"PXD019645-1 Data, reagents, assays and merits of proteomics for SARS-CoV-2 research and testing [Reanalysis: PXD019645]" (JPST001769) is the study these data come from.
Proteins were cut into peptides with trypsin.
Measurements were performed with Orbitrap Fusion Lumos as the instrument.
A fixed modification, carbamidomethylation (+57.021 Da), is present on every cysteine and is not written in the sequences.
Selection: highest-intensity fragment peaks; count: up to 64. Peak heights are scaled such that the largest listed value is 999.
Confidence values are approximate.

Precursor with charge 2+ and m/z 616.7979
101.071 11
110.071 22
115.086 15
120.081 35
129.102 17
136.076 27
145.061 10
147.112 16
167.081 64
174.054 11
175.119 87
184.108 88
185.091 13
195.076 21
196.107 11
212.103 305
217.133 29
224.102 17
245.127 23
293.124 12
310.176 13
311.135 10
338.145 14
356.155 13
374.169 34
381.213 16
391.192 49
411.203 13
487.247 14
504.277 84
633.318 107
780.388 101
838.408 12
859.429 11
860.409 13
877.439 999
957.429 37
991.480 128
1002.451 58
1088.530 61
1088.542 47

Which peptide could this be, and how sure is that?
{"GSPNPFEITDR": "99%"}

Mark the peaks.
y1 = 175.119, y3 = 391.192, y4 = 504.277, y5 = 633.318, y6 = 780.388, y7 = 877.439, y8 = 991.480, y9 = 1088.542, b2 = 145.061, b4 = 356.155, y3-NH3 = 374.169, y4-NH3 = 487.247, y7-H2O = 859.429, y7-NH3 = 860.409, b3-H2O = 224.102, b4-H2O = 338.145, internal-SP-H2O = 167.081, internal-PN-CO = 184.108, internal-SP = 185.091, internal-PN = 212.103, internal-PF-CO = 217.133, internal-PF = 245.127, imm F = 120.081

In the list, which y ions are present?
y1, y3, y4, y5, y6, y7, y8 and y9.

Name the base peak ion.
It is y7 at m/z 877.439: the last 7 residues (PFEITDR), charge 1+.